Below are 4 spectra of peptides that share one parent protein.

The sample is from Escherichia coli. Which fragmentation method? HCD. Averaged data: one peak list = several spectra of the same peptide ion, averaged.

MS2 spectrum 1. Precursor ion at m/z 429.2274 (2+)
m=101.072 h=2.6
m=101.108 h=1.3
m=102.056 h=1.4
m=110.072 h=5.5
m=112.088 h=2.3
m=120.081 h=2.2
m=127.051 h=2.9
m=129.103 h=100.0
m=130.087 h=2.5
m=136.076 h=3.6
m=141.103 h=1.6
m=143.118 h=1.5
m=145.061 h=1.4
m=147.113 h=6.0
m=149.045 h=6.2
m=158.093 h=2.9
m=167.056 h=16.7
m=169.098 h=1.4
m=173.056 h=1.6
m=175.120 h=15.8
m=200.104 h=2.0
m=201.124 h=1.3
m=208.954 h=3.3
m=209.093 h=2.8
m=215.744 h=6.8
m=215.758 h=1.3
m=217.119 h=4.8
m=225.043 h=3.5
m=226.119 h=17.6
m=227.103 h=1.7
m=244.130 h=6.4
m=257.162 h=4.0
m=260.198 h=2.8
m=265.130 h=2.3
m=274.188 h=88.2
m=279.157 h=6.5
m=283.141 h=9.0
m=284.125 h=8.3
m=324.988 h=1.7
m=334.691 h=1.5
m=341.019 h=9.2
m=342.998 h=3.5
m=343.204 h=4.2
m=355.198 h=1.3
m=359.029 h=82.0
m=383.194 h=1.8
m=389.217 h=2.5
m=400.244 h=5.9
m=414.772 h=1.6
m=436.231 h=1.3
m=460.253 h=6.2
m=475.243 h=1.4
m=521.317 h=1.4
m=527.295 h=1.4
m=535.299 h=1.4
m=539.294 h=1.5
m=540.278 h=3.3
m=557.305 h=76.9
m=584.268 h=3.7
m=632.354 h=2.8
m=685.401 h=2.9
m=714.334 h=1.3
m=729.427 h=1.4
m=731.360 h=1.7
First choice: GDKPADVR
Reliability: near certain, 99%
Peaks accounted for:
y1: 175.120
y2: 274.188
y3: 389.217
y4: 460.253
y5: 557.305
y5++: 279.157
y6: 685.401
y6++: 343.204
b2: 173.056
b6: 584.268
y1-NH3: 158.093
y2-NH3: 257.162
y5-H2O: 539.294
y5-NH3: 540.278
y6-NH3++: 334.691
b3-H2O: 283.141
b3-NH3: 284.125
b5-H2O++: 226.119
a2: 145.061
int. PA-CO: 141.103
int. PA: 169.098
int. DK: 244.130
int. PADV: 383.194
immonium K: 101.108
immonium R-NH3: 112.088

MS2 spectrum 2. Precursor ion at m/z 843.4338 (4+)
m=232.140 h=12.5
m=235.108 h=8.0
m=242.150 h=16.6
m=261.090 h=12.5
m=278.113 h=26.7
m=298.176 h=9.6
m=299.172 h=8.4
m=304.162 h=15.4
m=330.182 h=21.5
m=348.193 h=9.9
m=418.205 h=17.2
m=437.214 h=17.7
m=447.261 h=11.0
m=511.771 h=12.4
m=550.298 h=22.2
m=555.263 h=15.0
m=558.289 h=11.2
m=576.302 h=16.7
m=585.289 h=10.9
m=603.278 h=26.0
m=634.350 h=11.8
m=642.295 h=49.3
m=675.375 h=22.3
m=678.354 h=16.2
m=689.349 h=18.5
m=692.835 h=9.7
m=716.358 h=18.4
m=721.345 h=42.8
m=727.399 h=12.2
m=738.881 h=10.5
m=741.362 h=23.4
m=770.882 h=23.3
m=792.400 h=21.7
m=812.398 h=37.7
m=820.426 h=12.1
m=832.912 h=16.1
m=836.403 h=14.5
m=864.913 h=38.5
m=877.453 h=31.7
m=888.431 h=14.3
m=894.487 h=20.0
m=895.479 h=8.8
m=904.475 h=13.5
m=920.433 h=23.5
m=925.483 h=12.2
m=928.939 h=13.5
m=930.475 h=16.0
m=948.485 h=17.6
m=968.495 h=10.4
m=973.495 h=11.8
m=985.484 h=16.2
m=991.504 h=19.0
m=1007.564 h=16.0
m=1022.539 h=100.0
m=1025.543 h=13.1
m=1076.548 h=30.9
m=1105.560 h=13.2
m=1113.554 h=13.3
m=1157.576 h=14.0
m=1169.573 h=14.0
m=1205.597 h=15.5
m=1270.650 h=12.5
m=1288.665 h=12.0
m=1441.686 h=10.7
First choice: FSLVEVTQSPSLLLQGMVGSQM[Oxidation]PIAVSHGEGR
Reliability: near certain, 99%
Peaks accounted for:
y2: 232.140
y4: 418.205
y5: 555.263
y6: 642.295
y7: 741.362
y8: 812.398
y9: 925.483
y10: 1022.539
y10++: 511.771
y11: 1169.573
y11++: 585.289
y13++: 692.835
y14: 1441.686
y14++: 721.345
y15++: 770.882
y16++: 836.403
y17++: 864.913
y18++: 928.939
y19++: 985.484
b2: 235.108
b3: 348.193
b4: 447.261
b5: 576.302
b6: 675.375
b8: 904.475
b9: 991.504
b12: 1288.665
y11-CH4SO: 1105.560
y14-CH4SO++: 689.349
y15-CH4SO++: 738.881
y17-CH4SO++: 832.912
y18-NH3++: 920.433
b3-H2O: 330.182
b5-H2O: 558.289
b9-H2O: 973.495
b11-H2O: 1157.576
int. LQ: 242.150
int. PSL: 298.176
int. LQG: 299.172

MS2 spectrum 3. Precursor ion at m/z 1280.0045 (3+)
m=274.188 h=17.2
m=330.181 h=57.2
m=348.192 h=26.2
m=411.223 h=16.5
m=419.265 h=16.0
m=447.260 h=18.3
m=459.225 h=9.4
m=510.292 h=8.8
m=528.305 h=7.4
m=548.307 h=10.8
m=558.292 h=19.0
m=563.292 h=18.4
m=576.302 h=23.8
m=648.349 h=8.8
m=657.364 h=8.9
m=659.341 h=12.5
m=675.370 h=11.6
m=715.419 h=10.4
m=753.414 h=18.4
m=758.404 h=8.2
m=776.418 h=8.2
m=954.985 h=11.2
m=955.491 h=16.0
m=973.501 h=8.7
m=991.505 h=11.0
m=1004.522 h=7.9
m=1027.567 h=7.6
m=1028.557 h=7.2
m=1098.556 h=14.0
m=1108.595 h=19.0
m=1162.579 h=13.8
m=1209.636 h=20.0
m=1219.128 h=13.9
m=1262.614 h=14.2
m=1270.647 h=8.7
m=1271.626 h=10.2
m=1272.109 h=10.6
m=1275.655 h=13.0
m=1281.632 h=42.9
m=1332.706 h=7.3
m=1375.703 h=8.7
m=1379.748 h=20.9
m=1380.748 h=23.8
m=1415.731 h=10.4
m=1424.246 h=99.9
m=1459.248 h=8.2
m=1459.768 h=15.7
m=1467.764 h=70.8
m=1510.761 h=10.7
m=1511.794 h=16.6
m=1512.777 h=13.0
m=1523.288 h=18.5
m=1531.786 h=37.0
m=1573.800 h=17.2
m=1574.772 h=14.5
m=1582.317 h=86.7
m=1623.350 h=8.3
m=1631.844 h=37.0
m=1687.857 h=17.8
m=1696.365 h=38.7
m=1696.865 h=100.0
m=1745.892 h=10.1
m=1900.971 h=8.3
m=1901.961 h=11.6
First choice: FSLVEVTQSPSLLLQGMVGSQMPIAVSHGEGRVEVR
Reliability: near certain, 99%
Peaks accounted for:
y2: 274.188
y6: 715.419
y10++: 563.292
y12++: 648.349
y14++: 753.414
y18++: 954.985
y19++: 1004.522
y21++: 1098.556
y22++: 1162.579
y23++: 1219.128
y24++: 1275.655
y26++: 1375.703
y27++: 1424.246
y28++: 1467.764
y29++: 1531.786
y30++: 1582.317
y31++: 1631.844
y32++: 1696.365
y33++: 1745.892
b3: 348.192
b4: 447.260
b5: 576.302
b6: 675.370
b7: 776.418
b9: 991.505
y27-NH3++: 1415.731
y28-NH3++: 1459.248
y29-NH3++: 1523.288
y30-NH3++: 1573.800
y31-NH3++: 1623.350
y32-NH3++: 1687.857
b3-H2O: 330.181
b5-H2O: 558.292
b6-H2O: 657.364
b7-H2O: 758.404
b9-H2O: 973.501
b12-H2O: 1270.647
a4: 419.265
a5: 548.307
y18++ iso1: 955.491
y28-NH3++ iso1: 1459.768
y32++ iso1: 1696.865

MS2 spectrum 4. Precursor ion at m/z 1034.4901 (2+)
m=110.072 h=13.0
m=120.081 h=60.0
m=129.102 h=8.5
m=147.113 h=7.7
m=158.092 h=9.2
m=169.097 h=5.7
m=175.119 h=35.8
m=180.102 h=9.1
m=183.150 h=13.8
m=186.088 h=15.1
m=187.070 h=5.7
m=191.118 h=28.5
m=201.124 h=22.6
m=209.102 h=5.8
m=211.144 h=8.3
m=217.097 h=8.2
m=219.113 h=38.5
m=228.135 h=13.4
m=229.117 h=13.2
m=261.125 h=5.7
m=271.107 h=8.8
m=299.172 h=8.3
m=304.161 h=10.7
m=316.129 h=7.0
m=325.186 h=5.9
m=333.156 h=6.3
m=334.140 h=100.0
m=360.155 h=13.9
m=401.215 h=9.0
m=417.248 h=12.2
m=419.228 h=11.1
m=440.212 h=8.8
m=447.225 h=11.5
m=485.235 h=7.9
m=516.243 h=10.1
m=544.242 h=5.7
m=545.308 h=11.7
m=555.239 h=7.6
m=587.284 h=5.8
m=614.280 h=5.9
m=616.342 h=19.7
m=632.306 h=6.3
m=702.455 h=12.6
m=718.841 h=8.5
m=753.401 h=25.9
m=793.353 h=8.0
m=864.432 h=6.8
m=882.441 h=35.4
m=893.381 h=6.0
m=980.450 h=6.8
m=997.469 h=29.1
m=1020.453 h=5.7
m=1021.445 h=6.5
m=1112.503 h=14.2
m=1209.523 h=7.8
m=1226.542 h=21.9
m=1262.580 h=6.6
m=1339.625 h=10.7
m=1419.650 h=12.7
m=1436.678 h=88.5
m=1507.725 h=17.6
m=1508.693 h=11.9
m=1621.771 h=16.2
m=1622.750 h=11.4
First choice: FADLNAPLNDDEHAQLER
Reliability: near certain, 99%
Peaks accounted for:
y1: 175.119
y2: 304.161
y3: 417.248
y4: 545.308
y5: 616.342
y6: 753.401
y7: 882.441
y8: 997.469
y9: 1112.503
y10: 1226.542
y11: 1339.625
y12: 1436.678
y12++: 718.841
y13: 1507.725
y14: 1621.771
b2: 219.113
b3: 334.140
b4: 447.225
b6: 632.306
y1-NH3: 158.092
y7-H2O: 864.432
y8-NH3: 980.450
y10-NH3: 1209.523
y12-NH3: 1419.650
b3-H2O: 316.129
b5-NH3: 544.242
a2: 191.118
a4: 419.228
int. AP: 169.097
int. PL-CO: 183.150
int. NA: 186.088
int. AD: 187.070
int. DL-CO: 201.124
int. HA: 209.102
int. PL: 211.144
int. LN: 228.135
int. DL: 229.117
int. LNA: 299.172
int. PLN: 325.186
int. PLND: 440.212
int. PLNDD: 555.239
immonium H: 110.072
immonium F: 120.081
y14 iso1: 1622.750

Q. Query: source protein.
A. Phosphoribosylformylglycinamidine synthase (purL, P15254).

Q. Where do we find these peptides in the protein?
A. FADLNAPLNDDEHAQLER (40-57), GDKPADVR (851-858), FSLVEVTQSPSLLLQGMVGSQMPIAVSHGEGR (1169-1200), FSLVEVTQSPSLLLQGMVGSQMPIAVSHGEGRVEVR (1169-1204).

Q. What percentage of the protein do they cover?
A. Sequence coverage: 62/1295 residues, 5%.